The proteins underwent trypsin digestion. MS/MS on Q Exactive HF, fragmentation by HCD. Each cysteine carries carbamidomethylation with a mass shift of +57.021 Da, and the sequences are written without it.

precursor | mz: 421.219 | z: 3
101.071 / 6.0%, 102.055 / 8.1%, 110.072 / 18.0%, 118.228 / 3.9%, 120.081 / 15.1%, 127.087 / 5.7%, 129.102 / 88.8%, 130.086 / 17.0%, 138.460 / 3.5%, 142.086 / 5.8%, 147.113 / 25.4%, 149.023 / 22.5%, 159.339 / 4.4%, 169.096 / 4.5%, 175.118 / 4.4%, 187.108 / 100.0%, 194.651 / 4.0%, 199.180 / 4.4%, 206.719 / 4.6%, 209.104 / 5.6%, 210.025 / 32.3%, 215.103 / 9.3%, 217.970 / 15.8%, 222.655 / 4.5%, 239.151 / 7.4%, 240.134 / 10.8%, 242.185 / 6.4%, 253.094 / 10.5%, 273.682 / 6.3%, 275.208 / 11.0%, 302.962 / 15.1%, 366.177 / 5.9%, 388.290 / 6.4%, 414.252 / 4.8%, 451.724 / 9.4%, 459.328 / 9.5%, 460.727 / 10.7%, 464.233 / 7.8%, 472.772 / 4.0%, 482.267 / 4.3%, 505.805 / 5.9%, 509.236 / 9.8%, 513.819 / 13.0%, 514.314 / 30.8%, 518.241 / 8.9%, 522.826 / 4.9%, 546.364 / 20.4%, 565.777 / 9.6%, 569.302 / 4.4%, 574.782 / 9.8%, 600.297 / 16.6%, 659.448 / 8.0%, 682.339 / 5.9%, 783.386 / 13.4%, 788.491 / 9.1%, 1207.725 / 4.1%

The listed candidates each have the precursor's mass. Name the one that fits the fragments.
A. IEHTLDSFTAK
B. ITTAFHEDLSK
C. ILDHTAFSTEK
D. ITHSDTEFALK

ILDHTAFSTEK, option C. How many b and y ions does each candidate match? 2 for A, 2 for B, 8 for C and 2 for D.

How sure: 0.99
Ions assigned: 102.055: E immonium | 110.072: H immonium | 120.081: F immonium | 129.102: y1-H2O | 130.086: y1-NH3 | 147.113: y1 | 199.180: a2 | 240.134: b4^2 | 366.177: int. LDH | 451.724: y8-H2O^2 | 460.727: y8^2 | 464.233: y4 | 509.236: y9-H2O^2 | 518.241: y9^2 | 565.777: y10-H2O^2 | 574.782: y10^2 | 682.339: y6 | 783.386: y7